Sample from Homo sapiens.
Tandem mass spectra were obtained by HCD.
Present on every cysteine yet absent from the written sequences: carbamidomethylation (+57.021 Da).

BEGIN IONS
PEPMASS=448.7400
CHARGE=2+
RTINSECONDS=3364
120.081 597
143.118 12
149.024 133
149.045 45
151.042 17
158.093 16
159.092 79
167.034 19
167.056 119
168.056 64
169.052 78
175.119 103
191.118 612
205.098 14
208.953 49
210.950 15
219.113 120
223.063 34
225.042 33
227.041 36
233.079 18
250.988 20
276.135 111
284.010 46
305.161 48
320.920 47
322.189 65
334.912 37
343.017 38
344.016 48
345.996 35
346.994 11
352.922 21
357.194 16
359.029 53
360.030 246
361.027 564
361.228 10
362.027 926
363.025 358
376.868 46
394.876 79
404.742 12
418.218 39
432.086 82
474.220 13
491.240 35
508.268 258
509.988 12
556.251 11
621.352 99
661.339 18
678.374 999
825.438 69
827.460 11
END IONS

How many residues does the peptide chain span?
Number of residues: 7.

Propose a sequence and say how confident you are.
{"AFGLWFR": "fairly confident"}

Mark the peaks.
  120.081 imm. F
  158.093 y1-NH3
  159.092 imm. W
  175.119 y1
  191.118 a2
  205.098 int. FG
  219.113 b2
  276.135 b3
  305.161 y2-NH3
  322.189 y2
  357.194 int. GLW
  491.240 y3-NH3
  508.268 y3
  621.352 y4
  678.374 y5
  825.438 y6